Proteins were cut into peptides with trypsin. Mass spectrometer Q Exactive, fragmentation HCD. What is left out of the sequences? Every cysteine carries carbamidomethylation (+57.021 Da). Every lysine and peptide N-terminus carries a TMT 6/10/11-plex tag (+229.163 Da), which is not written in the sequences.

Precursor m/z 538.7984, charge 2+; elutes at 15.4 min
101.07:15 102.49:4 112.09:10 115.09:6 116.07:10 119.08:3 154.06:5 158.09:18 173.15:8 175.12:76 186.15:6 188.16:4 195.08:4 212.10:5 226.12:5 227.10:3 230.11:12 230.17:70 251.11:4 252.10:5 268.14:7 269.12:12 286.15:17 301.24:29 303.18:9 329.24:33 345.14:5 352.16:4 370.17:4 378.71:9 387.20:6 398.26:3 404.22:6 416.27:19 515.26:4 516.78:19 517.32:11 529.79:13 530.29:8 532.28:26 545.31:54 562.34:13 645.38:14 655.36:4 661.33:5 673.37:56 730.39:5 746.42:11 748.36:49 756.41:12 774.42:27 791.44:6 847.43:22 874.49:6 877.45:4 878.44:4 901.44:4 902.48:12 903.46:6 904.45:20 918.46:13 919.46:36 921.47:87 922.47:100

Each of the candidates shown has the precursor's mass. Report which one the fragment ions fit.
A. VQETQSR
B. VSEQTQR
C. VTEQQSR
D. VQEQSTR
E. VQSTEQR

Answer: B
How many b and y ions match? 4 for A, 12 for B, 4 for C, 4 for D and 7 for E.

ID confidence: 99%
Labelled peaks:
  101.07 imm. Q
  112.09 imm. R-NH3
  158.09 y1-NH3
  175.12 y1
  212.10 internal-QT-H2O
  230.11 internal-QT
  230.17 cleaved tag
  286.15 y2-NH3
  301.24 a1
  303.18 y2
  329.24 b1
  345.14 internal-SEQ
  387.20 y3-NH3
  398.26 b2-H2O
  404.22 y3
  416.27 b2
  515.26 y4-NH3
  517.32 a3
  529.79 p-H2O^2+
  530.29 p-NH3^2+
  532.28 y4
  545.31 b3
  645.38 a4
  655.36 b4-H2O
  661.33 y5
  673.37 b4
  746.42 a5
  748.36 y6
  756.41 b5-H2O
  774.42 b5
  874.49 a6
  902.48 b6